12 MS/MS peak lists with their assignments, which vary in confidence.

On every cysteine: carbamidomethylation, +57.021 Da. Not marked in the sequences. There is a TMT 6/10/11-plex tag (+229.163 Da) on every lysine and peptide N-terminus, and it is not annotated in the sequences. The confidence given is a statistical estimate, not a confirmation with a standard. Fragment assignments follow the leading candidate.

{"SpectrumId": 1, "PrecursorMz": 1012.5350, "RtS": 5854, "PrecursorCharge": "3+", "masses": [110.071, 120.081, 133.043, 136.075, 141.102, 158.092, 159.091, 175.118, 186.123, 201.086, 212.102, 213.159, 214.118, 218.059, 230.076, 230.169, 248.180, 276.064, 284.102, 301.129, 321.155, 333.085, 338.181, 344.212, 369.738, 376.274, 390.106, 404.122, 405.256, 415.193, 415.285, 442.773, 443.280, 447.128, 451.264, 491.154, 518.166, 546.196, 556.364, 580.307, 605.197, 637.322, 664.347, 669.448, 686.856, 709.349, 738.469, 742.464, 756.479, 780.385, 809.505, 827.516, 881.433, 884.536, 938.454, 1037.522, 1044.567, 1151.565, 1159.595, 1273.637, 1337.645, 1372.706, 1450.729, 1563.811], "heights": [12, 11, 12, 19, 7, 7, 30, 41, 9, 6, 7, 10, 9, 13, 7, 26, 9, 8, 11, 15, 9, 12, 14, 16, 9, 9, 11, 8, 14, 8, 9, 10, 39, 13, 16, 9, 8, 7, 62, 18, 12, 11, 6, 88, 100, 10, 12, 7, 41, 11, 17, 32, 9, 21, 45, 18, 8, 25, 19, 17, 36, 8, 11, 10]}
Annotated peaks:
175.118  y1
338.181  y2
451.264  y3
580.307  y4
709.349  y5
780.385  y6
881.433  y7
938.454  y8
1037.522  y9
1151.565  y10
1337.645  y11
1450.729  y12
1563.811  y13
344.212  b1
443.280  b2
556.364  b3
669.448  b4
756.479  b5
827.516  b6
884.536  b7
1044.567  b8
1159.595  b9
1273.637  b10
1372.706  b11
158.092  y1-NH3
321.155  y2-NH3
738.469  b5-H2O
809.505  b6-H2O
415.285  a2
186.123  internal NV-CO
201.086  internal AE
213.159  internal VL
214.118  internal NV
218.059  internal GC
230.076  internal DN
276.064  internal CD
301.129  internal WN
333.085  internal GCD
390.106  internal CDN
404.122  internal AGCD
447.128  internal GCDN
133.043  imm. C(cam)
136.075  imm. Y
159.091  imm. W
230.169  cleaved tag
Top candidate: NVLLSAGCDNVVLIWNVGTAEELYR selected as M+1
Reliability: secure
Theoretical neutral mass: 3033.5796 Da
Share of listed intensity explained: 77%
Bonds covered: 24 of 24
Protein's organism: Mus musculus

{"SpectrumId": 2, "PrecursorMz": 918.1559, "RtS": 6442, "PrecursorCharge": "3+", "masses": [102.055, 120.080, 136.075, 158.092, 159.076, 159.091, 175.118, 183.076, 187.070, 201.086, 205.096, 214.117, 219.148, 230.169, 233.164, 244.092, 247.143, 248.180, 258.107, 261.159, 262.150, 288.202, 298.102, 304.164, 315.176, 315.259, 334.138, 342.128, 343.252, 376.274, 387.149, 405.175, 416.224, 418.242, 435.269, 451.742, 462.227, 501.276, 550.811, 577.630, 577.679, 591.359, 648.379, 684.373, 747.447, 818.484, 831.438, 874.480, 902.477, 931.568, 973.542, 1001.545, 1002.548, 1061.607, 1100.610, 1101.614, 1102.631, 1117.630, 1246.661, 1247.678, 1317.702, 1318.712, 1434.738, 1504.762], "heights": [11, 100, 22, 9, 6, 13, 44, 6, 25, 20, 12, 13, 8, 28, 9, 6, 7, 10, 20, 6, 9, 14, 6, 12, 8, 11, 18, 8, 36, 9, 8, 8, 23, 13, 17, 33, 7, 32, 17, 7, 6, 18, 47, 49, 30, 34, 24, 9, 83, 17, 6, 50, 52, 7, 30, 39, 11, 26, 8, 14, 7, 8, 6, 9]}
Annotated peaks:
175.118  y1
288.202  y2
435.269  y3
591.359  y5
648.379  y6
747.447  y7
818.484  y8
931.568  y9
1117.630  y11
1246.661  y12
1317.702  y13
343.252  b1
684.373  b4
831.438  b5
902.477  b6
1001.545  b7
1100.610  b8
1247.678  b9
158.092  y1-NH3
418.242  y3-NH3
550.811  y11-NH3 2+
315.259  a1
874.480  a6
159.076  internal GE-CO
183.076  internal EA-H2O
187.070  internal GE
201.086  internal EA
205.096  internal FG
214.117  internal VGG
219.148  internal VF-CO
233.164  internal FL-CO
247.143  internal VF
258.107  internal GEA
261.159  internal FL
304.164  internal VFG
334.138  internal DFA
342.128  internal PED
387.149  internal GEAE
405.175  internal FGEA
102.055  imm. E
120.080  imm. F
230.169  cleaved tag
1002.548  b7 iso1
1101.614  b8 iso1
1318.712  y13 iso1
Top candidate: LPEDFAVVFGEAEGELAVGGVFLR selected as M+2
Reliability: secure
Theoretical neutral mass: 2749.4530 Da
Share of listed intensity explained: 82%
Bonds covered: 18 of 23
Protein's organism: Mus musculus

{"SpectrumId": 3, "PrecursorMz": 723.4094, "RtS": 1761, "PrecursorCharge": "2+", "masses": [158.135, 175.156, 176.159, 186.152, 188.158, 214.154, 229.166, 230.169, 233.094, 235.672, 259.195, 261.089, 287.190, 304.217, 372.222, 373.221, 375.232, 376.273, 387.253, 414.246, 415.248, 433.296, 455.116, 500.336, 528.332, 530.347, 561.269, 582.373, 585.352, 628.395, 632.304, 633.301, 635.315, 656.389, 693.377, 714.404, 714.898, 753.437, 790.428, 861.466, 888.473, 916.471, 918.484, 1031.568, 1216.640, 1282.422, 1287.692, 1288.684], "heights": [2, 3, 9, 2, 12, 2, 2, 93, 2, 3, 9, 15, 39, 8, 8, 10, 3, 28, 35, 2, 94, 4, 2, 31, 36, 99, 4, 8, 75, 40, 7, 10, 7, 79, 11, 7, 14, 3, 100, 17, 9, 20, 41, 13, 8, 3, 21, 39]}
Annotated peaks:
376.273  y1
433.296  y2
530.347  y3
693.377  y4
790.428  y5
861.466  y6
918.484  y7
1031.568  y8
287.190  b1
415.248  b2
528.332  b3
585.352  b4
656.389  b5
753.437  b6
916.471  b7
259.195  a1
387.253  a2
500.336  a3
628.395  a5
888.473  a7
714.404  p-H2O 2+
714.898  p-NH3 2+
233.094  internal PM[Dioxidation]-CO
261.089  internal PM[Dioxidation]
230.169  cleaved tag
Top candidate: GQIGAPM[Dioxidation]PGK
Reliability: probable
Theoretical neutral mass: 1444.8114 Da
Share of listed intensity explained: 84%
Bonds covered: 9 of 9

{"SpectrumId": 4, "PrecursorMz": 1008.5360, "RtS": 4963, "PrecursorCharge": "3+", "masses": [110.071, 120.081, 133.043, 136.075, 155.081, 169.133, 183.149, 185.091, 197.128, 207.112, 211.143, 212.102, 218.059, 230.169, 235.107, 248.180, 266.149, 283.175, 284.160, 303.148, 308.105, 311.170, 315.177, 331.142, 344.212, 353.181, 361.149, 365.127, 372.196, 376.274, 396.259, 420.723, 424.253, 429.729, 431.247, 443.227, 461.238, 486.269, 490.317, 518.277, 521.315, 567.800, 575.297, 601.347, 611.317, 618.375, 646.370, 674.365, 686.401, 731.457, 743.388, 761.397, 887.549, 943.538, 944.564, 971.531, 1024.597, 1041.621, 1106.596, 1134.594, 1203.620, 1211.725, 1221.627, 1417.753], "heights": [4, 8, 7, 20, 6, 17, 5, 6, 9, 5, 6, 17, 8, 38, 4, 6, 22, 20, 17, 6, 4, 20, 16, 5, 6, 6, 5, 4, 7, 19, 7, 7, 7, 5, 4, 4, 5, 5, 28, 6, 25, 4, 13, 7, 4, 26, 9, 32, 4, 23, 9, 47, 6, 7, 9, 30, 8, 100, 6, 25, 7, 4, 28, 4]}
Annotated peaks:
376.274  y1
490.317  y2
618.375  y3
731.457  y4
887.549  y6
944.564  y7
1041.621  y8
521.315  y8 2+
1211.725  y10
344.212  b1
431.247  b2
518.277  b3
575.297  b4
674.365  b5
761.397  b6
971.531  b8
1134.594  b9
1221.627  b10
1417.753  b12
601.347  y3-NH3
1024.597  y8-NH3
743.388  b6-H2O
1203.620  b10-H2O
646.370  a5
943.538  a8
1106.596  a9
155.081  internal PG
169.133  internal PV-CO
183.149  internal PL-CO
185.091  internal SP
197.128  internal PV
207.112  internal SF-CO
211.143  internal PL
212.102  internal PGG
218.059  internal CG
235.107  internal SF
266.149  internal VSP-H2O
284.160  internal VSP
308.105  internal FC
311.170  internal PGGV
331.142  internal CGI
365.127  internal FCG
424.253  internal PGGVL
461.238  internal SPLY
120.081  imm. F
133.043  imm. C(cam)
136.075  imm. Y
230.169  cleaved tag
Top candidate: NSSGVSPLYSPVSFCGIPGGVLQNK selected as M+1
Reliability: secure
Theoretical neutral mass: 3021.5999 Da
Share of listed intensity explained: 87%
Bonds covered: 18 of 24
Protein's organism: Mus musculus

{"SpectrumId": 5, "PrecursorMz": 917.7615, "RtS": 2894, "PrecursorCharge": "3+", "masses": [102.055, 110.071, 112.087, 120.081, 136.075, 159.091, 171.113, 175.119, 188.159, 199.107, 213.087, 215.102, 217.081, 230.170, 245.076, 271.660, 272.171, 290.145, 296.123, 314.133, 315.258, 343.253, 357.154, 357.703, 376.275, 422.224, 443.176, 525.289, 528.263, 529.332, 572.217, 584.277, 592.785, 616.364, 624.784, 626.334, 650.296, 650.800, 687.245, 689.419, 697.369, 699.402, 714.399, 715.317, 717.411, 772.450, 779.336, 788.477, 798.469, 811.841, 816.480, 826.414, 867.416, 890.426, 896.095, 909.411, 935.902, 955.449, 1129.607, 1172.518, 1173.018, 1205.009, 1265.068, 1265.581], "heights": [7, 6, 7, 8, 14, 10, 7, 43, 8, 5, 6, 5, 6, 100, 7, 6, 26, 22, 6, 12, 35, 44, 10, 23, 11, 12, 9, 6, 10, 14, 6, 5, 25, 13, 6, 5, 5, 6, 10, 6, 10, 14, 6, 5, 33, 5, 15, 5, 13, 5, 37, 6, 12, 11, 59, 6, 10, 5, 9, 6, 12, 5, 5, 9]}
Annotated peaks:
175.119  y1
272.171  y2
271.660  y4 2+
714.399  y6
357.703  y6 2+
422.224  y7 2+
624.784  y10 2+
343.253  b1
529.332  b2
616.364  b3
717.411  b4
816.480  b5
1129.607  b8
525.289  y4-NH3
626.334  y5-NH3
697.369  y6-NH3
826.414  y7-NH3
955.449  y8-NH3
592.785  y10-CH4SO 2+
699.402  b4-H2O
798.469  b5-H2O
315.258  a1
689.419  a4
896.095  p-CH4SO 3+
171.113  internal PT-CO
199.107  internal PT
217.081  internal TD
245.076  internal DE
296.123  internal PTD-H2O
314.133  internal PTD
443.176  internal PTDE
572.217  internal PTDEE
687.245  internal PTDEED
102.055  imm. E
112.087  imm. R-NH3
159.091  imm. W
230.170  cleaved tag
Top candidate: IWSTVPTDEEDEM[Oxidation]EEATNRPR selected as M+1
Reliability: secure
Theoretical neutral mass: 2749.2704 Da
Share of listed intensity explained: 74%
Bonds covered: 12 of 20
Protein's organism: Mus musculus

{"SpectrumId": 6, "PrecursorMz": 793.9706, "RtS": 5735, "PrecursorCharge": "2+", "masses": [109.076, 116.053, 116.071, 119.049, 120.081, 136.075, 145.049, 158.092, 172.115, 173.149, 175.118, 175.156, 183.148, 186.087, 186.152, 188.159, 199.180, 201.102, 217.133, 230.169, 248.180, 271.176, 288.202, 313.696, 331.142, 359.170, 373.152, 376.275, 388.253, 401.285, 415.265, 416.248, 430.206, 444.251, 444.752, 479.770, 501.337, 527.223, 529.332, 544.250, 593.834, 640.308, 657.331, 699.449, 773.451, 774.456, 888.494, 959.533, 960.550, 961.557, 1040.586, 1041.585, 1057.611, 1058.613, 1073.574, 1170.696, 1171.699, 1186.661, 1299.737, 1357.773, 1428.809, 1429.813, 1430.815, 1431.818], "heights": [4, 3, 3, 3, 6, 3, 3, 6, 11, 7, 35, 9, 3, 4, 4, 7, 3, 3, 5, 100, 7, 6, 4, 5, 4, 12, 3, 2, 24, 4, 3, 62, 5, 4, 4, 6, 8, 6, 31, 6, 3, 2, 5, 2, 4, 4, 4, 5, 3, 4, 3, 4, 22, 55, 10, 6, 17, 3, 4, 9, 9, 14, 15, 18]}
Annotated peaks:
175.118  y1
288.202  y2
401.285  y3
699.449  y6
960.550  y8
1057.611  y9
1170.696  y10
416.248  b1
529.332  b2
773.451  b4
158.092  y1-NH3
271.176  y2-NH3
1040.586  y9-NH3
388.253  a1
501.337  a2
359.170  internal PFN
430.206  internal PFNA
544.250  internal PFNAN
657.331  internal PFNANI
120.081  imm. F
230.169  cleaved tag
774.456  b4 iso1
961.557  y8 iso1
1041.585  y9-NH3 iso1
1058.613  y9 iso1
1171.699  y10 iso1
Top candidate: WLPFNANILLR selected as M+1
Reliability: secure
Theoretical neutral mass: 1584.9343 Da
Share of listed intensity explained: 67%
Bonds covered: 8 of 10
Protein's organism: Mus musculus

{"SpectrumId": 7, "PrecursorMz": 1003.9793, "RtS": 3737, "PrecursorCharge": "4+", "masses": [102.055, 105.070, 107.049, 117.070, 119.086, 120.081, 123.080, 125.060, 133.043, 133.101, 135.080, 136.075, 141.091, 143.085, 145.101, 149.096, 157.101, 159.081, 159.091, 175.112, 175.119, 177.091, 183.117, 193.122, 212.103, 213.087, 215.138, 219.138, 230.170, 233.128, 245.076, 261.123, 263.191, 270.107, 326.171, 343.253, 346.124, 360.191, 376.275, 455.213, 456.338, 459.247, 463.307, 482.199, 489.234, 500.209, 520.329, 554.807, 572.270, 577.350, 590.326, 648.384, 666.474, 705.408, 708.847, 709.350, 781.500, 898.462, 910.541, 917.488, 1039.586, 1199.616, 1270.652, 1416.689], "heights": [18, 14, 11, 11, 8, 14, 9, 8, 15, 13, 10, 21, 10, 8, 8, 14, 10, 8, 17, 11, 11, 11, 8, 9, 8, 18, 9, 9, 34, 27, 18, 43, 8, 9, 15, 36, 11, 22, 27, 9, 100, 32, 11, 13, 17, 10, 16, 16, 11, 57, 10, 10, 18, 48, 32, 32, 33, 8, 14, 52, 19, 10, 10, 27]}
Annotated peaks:
376.275  y1
463.307  y2
520.329  y3
577.350  y4
648.384  y5
705.408  y6
917.488  y8
459.247  y8 2+
1416.689  y15
708.847  y15 2+
343.253  b1
456.338  b2
666.474  b4
781.500  b5
910.541  b6
1039.586  b7
1199.616  b8
1270.652  b9
212.103  internal PGG
213.087  internal PD
215.138  internal TL
233.128  internal PY-CO
245.076  internal DE
261.123  internal PY
270.107  internal PDG
326.171  internal PLD
346.124  internal DET
360.191  internal PYV
455.213  internal PLDE
489.234  internal PYVE
102.055  imm. E
133.043  imm. C(cam)
136.075  imm. Y
230.170  cleaved tag
709.350  y15 2+ iso1
Top candidate: LIPLDEECAM[Oxidation]DETPYVETLEPGGSGGSPDGAGGSK selected as M+3
Reliability: probable
Theoretical neutral mass: 4008.8862 Da
Share of listed intensity explained: 74%
Bonds covered: 16 of 34
Protein's organism: Mus musculus

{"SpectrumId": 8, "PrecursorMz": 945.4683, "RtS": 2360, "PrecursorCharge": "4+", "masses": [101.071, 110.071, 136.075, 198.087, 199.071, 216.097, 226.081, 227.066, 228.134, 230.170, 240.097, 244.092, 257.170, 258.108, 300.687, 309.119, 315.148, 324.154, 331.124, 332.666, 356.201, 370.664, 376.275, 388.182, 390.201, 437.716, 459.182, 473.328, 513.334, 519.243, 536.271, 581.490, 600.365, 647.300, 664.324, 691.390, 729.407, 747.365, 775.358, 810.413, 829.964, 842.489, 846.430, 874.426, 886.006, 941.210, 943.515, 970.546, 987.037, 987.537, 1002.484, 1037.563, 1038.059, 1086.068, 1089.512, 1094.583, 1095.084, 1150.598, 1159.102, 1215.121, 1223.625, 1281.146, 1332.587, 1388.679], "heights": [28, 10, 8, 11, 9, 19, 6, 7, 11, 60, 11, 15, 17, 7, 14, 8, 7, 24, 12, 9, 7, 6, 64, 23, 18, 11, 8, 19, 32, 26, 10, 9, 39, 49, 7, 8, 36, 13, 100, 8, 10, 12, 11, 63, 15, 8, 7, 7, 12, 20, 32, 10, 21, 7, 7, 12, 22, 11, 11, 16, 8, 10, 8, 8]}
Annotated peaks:
376.275  y1
513.334  y2
257.170  y2 2+
600.365  y3
300.687  y3 2+
729.407  y4
842.489  y5
970.546  y6
886.006  y11 2+
943.515  y12 2+
987.037  y13 2+
1037.563  y14 2+
1094.583  y15 2+
1159.102  y16 2+
390.201  b1
519.243  b2
647.300  b3
775.358  b4
874.426  b5
1002.484  b6
1089.512  b7
356.201  y4-H2O 2+
1086.068  y15-NH3 2+
1150.598  y16-NH3 2+
747.365  a4
846.430  a5
198.087  internal QS-H2O
216.097  internal QS
228.134  internal QV
240.097  internal EQ-H2O
244.092  internal QD
258.108  internal EQ
331.124  internal SQD
459.182  internal QSQD
101.071  imm. Q
110.071  imm. H
230.170  cleaved tag
987.537  y13 2+ iso1
1038.059  y14 2+ iso1
1095.084  y15 2+ iso1
Top candidate: CEQQVQSQDQENTSDLKNSEQIESHK selected as M+2
Reliability: favoured
Next best: CEQQVQSQDQ[Deamidated]ENTSDLKNSEQIESHK selected as M+1, outside chance; CEQQVQSQDQEN[Deamidated]TSDLKNSEQIESHK selected as M+1, outside chance
A deamidated peptide is hard to tell from a heavier isotope of the unmodified one.
Protein's organism: Mus musculus

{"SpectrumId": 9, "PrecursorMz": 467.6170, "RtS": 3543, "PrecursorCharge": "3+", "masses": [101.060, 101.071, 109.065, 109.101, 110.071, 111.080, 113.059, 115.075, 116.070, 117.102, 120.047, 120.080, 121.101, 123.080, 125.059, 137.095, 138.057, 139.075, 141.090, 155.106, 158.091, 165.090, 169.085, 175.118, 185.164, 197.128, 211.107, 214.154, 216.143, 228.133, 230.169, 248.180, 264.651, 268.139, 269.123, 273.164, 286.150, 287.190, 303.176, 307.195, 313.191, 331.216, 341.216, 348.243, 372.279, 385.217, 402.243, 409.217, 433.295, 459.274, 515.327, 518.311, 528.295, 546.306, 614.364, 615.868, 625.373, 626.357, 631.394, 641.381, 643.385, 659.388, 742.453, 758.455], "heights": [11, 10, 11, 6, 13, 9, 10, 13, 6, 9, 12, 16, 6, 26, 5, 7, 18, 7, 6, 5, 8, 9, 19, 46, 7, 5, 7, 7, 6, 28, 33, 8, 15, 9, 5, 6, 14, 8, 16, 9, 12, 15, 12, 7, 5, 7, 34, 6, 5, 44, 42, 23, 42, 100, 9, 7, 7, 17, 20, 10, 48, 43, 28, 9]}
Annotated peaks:
175.118  y1
303.176  y2
402.243  y3
515.327  y4
643.385  y5
742.453  y6
331.216  b1
459.274  b2
546.306  b3
659.388  b4
758.455  b5
158.091  y1-NH3
286.150  y2-NH3
385.217  y3-NH3
626.357  y5-NH3
528.295  b3-H2O
641.381  b4-H2O
518.311  a3
631.394  a4
228.133  internal VQ
341.216  internal IVQ
101.071  imm. Q
230.169  cleaved tag
Top candidate: TQSIVQLVQR
Reliability: secure
Theoretical neutral mass: 1399.8350 Da
Share of listed intensity explained: 63%
Bonds covered: 9 of 9

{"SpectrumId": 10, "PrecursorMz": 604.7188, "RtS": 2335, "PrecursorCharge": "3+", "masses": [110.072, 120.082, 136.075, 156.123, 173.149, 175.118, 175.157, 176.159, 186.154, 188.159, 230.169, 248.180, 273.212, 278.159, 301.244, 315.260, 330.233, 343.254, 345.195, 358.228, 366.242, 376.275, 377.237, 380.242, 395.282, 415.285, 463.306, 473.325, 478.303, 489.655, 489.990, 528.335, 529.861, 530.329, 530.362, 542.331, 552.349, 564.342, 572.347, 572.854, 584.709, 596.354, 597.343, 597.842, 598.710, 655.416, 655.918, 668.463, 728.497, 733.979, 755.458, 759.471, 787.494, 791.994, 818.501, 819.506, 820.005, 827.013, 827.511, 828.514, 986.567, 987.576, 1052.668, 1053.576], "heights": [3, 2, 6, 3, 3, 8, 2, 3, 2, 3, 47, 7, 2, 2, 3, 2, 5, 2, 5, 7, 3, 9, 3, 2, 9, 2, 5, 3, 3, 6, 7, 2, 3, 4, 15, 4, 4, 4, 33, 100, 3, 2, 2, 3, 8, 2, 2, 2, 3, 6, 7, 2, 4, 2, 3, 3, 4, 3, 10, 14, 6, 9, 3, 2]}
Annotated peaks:
175.118  y1
728.497  y4
1052.668  y7
733.979  y9 2+
489.655  y9 3+
345.195  b1
759.471  b3
380.242  b3 2+
478.303  b5 2+
542.331  b6 2+
598.710  p-NH3 3+
230.169  cleaved tag
489.990  y9 3+ iso1
Top candidate: DGKPVQPVKR selected as M+1
Reliability: uncertain

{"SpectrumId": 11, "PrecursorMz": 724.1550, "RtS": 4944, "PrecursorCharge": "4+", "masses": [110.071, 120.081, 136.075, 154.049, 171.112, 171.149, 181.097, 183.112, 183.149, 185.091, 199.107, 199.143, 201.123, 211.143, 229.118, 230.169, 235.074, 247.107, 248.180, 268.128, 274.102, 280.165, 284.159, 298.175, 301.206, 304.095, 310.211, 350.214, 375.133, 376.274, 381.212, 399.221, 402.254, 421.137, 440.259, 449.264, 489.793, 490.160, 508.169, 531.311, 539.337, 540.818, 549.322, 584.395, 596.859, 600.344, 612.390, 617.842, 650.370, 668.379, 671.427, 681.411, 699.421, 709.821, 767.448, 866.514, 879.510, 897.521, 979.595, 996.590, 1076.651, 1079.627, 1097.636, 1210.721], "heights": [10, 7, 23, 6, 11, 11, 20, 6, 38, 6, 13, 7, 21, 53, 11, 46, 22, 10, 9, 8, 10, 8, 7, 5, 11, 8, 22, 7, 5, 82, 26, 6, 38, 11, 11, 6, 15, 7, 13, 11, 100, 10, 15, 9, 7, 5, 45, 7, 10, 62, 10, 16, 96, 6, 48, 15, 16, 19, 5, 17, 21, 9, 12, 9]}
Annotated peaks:
376.274  y1
539.337  y2
668.379  y3
767.448  y4
866.514  y5
979.595  y6
1076.651  y7
301.206  b1
402.254  b2
612.390  b4
699.421  b5
897.521  b7
996.590  b8
1097.636  b9
1210.721  b10
650.370  y3-H2O
879.510  b7-H2O
1079.627  b9-H2O
584.395  a4
671.427  a5
171.112  internal TP-CO
171.149  internal VV-CO
181.097  internal TP-H2O
183.112  internal LS-H2O
183.149  internal PL-CO
185.091  internal SP
199.107  internal TP
199.143  internal VV
201.123  internal LS
211.143  internal PL
229.118  internal VE
235.074  internal SM[Oxidation]
274.102  internal SAD
280.165  internal PLS-H2O
298.175  internal PLS
310.211  internal VPL
399.221  internal TPLS
421.137  internal M[Oxidation]SAD
136.075  imm. Y
230.169  cleaved tag
Top candidate: ATPLSPTVTLSM[Oxidation]SADVPLVVEYK selected as M+1
Reliability: secure
Theoretical neutral mass: 2891.5971 Da
Share of listed intensity explained: 81%
Bonds covered: 15 of 22
Protein's organism: Mus musculus

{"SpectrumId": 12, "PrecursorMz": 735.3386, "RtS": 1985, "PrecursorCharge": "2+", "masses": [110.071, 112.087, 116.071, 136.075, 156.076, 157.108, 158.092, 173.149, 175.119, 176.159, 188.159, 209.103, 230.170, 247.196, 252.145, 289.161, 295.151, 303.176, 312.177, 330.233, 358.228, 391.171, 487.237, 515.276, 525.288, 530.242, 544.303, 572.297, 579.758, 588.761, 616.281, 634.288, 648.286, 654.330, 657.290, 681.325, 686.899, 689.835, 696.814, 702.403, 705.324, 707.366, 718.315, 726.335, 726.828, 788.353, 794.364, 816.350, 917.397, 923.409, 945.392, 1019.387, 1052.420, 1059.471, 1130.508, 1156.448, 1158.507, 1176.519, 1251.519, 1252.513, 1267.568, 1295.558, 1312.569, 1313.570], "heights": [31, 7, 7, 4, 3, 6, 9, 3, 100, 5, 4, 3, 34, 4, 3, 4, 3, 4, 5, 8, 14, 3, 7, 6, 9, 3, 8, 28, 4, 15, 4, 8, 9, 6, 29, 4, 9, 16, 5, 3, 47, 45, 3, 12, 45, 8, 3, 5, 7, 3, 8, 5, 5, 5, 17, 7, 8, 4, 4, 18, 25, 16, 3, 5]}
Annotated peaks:
175.119  y1
312.177  y2
525.288  y5
654.330  y6
358.228  b1
816.350  b4
945.392  b5
1158.507  b8
1295.558  b9
648.286  b9 2+
157.108  y1-H2O
158.092  y1-NH3
295.151  y2-NH3
330.233  a1
788.353  a4
917.397  a5
1130.508  a8
1267.568  a9
726.335  p-H2O 2+
726.828  p-NH3 2+
110.071  imm. H
112.087  imm. R-NH3
230.170  cleaved tag
Top candidate: QFCEEAAAHR, carrying a sodium ion in place of a proton (+21.982 Da) at an undetermined site
Reliability: probable

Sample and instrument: Sample species: Mus musculus. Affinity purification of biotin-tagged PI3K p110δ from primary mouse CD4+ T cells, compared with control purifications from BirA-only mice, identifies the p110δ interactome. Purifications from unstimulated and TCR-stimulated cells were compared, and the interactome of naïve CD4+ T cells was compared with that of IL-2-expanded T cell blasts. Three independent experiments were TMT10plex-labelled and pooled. Recorded for this sample: material: CD4+ T cell blasts; extract: streptavidin affinity purification; mixed: p110δ-AviTag vs control pull-down, unstimulated vs TCR-stimulated. Proteolysis: trypsin. The peptide ions were fragmented by HCD; the mass spectrometer was Q Exactive Plus.